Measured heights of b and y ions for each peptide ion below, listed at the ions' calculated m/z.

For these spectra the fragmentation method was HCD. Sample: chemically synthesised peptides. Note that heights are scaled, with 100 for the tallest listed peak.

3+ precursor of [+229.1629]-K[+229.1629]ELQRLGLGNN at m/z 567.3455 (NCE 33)
133.061	77	y1
247.104	16	y2
294.218	36	b1++
304.125	9	y3
358.739	100	b2++
415.281	27	b3++
479.310	18	b4++
557.361	14	b5++
587.428	7	b1
642.414	16	b7++
698.956	16	b8++
727.466	23	b9++
784.488	30	b10++
871.474	7	y8
984.559	11	y9
1113.601	7	y10

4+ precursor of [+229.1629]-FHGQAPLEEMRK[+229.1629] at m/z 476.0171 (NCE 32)
257.652	28	b2++
286.163	12	b3++
332.212	27	y3++
350.192	62	b4++
376.276	17	y1
377.239	15	b1
377.885	16	y7+++
385.711	22	b5++
396.734	7	y4++
401.564	2	y8+++
434.237	5	b6++
461.255	10	y5++
490.779	2	b7++
514.298	17	b2
517.797	18	y6++
555.301	3	b8++
566.323	100	y7++
571.319	22	b3
601.842	37	y8++
665.871	7	y9++
694.382	11	y10++
699.378	7	b4
770.415	10	b5

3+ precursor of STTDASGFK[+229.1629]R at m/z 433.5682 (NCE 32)
175.119	13	y1
189.087	10	b2
368.737	4	y4++
412.253	12	y5++
447.772	64	y6++
505.285	51	y7++
555.809	100	y8++
606.333	9	y9++

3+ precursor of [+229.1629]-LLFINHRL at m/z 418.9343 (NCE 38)
213.135	7	y3++
270.156	2	y4++
288.203	10	y2
343.254	79	b1
425.262	24	y3
456.338	100	b2
539.305	44	y4
603.407	32	b3
652.389	10	y5
716.491	1	b4
799.457	2	y6

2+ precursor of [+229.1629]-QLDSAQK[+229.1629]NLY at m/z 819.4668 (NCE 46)
182.081	1	y1
358.229	82	b1
471.313	22	b2
586.340	100	b3
615.366	5	b7++
672.388	5	b8++
673.372	45	b4
744.409	24	b5
766.466	8	y4
872.468	19	b6
894.525	2	y5
965.562	4	y6
1052.594	2	y7

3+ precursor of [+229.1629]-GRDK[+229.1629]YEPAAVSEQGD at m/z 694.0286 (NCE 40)
134.045	27	y1
191.066	15	y2
279.664	5	b3++
319.125	4	y3
539.824	4	b5++
558.320	11	b3
604.345	50	b6++
652.872	17	b7++
688.390	80	b8++
723.909	100	b9++
773.443	23	b10++
816.959	13	b11++
881.480	8	b12++
1207.684	3	b6

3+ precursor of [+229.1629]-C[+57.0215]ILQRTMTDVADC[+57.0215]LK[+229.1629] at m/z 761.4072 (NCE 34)
325.199	2	y3++
376.276	47	y1
390.201	10	b1
450.768	10	b5++
489.360	18	y2
501.292	3	b6++
503.285	7	b2
566.812	3	b7++
616.369	6	b3
617.336	5	b8++
649.390	39	y3
674.849	100	b9++
724.384	14	b10++
744.428	7	b4
759.902	14	b11++
764.417	16	y4
769.897	2	y11++
817.416	42	b12++
833.926	2	y12++
835.455	15	y5
890.468	4	y13++
897.431	5	b13++
934.523	22	y6
947.010	6	y14++
953.973	3	b14++
1049.550	3	y7
1150.598	3	y8
1348.691	2	b9
1382.686	1	y10

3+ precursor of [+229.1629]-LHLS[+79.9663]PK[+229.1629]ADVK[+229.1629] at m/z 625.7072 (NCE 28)
343.254	3	b1
376.276	1	y1
475.344	4	y2
480.313	2	b2
558.363	36	y6++
593.397	100	b3
661.408	2	y4
700.889	1	b8++

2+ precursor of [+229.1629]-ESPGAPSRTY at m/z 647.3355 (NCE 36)
182.081	11	y1
283.129	16	y2
359.213	76	b1
439.230	3	y3
446.245	58	b2
506.275	14	b8++
526.262	4	y4
543.298	34	b3
556.799	6	b9++
600.319	33	b4
623.315	19	y5
671.356	100	b5
694.352	4	y6
751.373	9	y7
768.409	3	b6
848.426	35	y8
855.441	11	b7
935.458	29	y9

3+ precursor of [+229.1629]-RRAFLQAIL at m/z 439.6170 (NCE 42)
132.102	21	y1
245.186	3	y2
271.690	4	b2++
307.208	4	b3++
380.743	16	b4++
386.271	3	b1
437.285	50	b5++
501.314	100	b6++
536.833	9	b7++
760.478	2	b4
873.562	4	b5
1001.621	4	b6

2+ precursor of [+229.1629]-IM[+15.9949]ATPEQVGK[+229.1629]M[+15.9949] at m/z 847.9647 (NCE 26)
343.254	40	b1
490.290	13	b2
561.327	12	b3
580.333	19	y3
662.374	55	b4
676.841	4	y10++
679.401	15	y4
765.442	100	b10++
807.460	66	y5
888.470	14	b6
1016.528	15	b7
1033.555	77	y7
1115.597	17	b8
1134.603	18	y8
1205.640	14	y9
1352.675	22	y10

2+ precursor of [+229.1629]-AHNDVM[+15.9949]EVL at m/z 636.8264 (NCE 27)
132.102	1	y1
231.170	2	y2
334.172	2	b4++
383.706	5	b5++
438.266	1	b2
457.224	23	b6++
507.248	2	y4
521.745	100	b7++
571.279	42	b8++
667.336	3	b4
766.405	7	b5
913.440	3	b6
1042.483	2	b7